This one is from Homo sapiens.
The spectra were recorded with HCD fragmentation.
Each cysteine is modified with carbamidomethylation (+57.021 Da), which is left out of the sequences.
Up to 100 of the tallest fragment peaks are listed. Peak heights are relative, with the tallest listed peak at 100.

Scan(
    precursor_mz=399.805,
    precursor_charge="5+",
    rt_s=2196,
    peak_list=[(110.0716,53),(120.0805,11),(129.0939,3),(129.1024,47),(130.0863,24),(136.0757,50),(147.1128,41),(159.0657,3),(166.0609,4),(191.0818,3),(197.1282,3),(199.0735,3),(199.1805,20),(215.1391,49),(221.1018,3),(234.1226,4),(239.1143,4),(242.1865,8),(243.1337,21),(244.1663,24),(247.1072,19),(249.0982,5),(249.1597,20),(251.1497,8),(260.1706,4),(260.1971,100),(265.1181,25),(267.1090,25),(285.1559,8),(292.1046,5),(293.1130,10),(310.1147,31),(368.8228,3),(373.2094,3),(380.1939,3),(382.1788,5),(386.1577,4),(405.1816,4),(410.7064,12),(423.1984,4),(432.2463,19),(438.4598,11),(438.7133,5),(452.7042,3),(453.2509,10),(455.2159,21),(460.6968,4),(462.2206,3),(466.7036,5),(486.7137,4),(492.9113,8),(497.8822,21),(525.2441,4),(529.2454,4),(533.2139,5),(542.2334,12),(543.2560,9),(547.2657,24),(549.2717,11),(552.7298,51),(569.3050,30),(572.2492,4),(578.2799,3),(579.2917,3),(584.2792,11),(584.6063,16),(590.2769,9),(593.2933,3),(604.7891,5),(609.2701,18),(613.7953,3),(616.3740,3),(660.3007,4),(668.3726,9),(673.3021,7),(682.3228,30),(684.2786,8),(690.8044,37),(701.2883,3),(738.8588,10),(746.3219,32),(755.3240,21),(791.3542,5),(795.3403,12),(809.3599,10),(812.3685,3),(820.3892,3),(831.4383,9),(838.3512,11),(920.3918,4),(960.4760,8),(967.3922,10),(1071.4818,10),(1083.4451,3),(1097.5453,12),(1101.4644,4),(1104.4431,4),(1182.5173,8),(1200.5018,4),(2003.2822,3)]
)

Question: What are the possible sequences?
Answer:
1) ILEYIHEHEYVHGDIK	confident

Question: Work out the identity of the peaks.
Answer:
110.0716  imm(H)
129.1024  y1-H2O
130.0863  y1-NH3
136.0757  imm(Y)
147.1128  y1
199.1805  a2
242.1865  y2-H2O
260.1971  y2
285.1559  y5++
310.1147  internal HGD
380.1939  internal IHE
423.1984  internal HGDI
432.2463  y4
455.2159  y11+++
492.9113  y12+++
533.2139  internal HEHE
543.2560  internal EYIH
547.2657  y13+++
549.2717  y9++
569.3050  y5
590.2769  y14+++
604.7891  y10-H2O++
613.7953  y10++
668.3726  y6
682.3228  y11++
738.8588  y12++
820.3892  y13++
831.4383  y7
960.4760  y8
1097.5453  y9

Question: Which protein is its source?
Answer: Serine/threonine-protein kinase VRK1 (VRK1, Q99986), residues 164 to 179.

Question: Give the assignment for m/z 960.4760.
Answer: m/z 960.4760 is labelled y8, which refers to the last 8 residues (EYVHGDIK), charge 1+.

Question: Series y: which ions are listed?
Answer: y1, y2, y4, y5, y6, y7, y8, y9, y10, y11, y12, y13 and y14.

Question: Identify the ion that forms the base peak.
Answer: m/z 260.1971 is y2: the last 2 residues (IK), charge 1+.